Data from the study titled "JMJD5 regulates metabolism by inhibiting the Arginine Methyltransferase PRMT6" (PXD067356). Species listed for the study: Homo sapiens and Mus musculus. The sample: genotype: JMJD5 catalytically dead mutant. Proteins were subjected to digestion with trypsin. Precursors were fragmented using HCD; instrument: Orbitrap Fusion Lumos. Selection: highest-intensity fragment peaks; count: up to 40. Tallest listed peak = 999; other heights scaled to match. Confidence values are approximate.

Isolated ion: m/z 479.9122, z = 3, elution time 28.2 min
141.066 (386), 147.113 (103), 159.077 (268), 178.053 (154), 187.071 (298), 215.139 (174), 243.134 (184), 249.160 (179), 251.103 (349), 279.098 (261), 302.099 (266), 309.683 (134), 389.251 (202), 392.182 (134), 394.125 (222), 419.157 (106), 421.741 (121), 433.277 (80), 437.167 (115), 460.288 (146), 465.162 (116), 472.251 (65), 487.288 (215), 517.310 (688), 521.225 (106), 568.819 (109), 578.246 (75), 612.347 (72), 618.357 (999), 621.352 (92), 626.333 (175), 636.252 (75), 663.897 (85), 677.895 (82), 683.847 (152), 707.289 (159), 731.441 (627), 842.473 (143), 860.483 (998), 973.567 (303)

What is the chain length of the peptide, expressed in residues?
A total of 14 residues.

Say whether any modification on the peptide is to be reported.
No modification to report.

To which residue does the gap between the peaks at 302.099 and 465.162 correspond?
The difference is 163.063, which corresponds to tyrosine (Y), residue mass 163.063.

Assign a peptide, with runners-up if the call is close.
ADDYIEITGAGGKK [99%]

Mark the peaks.
ion	m/z
y1	147.11
a2	159.08
b2	187.07
internal IT	215.14
internal IE	243.13
internal DY-CO	251.10
internal DY	279.10
b3	302.10
y7^2+	309.68
y4	389.25
internal DYI	392.18
internal DDY	394.13
y9-H2O^2+	421.74
a4	437.17
y5	460.29
b4	465.16
y10^2+	487.29
y6	517.31
internal DYIE	521.23
y11^2+	568.82
b5	578.25
y7	618.36
y12^2+	626.33
y13^2+	683.85
b6	707.29
y8	731.44
y9-H2O	842.47
y9	860.48
y10	973.57

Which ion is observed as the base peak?
The peak at m/z 618.357 is assigned to y7, which represents the last 7 residues (TGAGGKK), charge 1+.

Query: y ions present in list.
y1, y4, y5, y6, y7, y8, y9, y10, y11, y12 and y13.

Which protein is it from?
Deoxynucleoside triphosphate triphosphohydrolase SAMHD1 (SAMHD1, Q9Y3Z3, Homo sapiens), residues 393 to 406.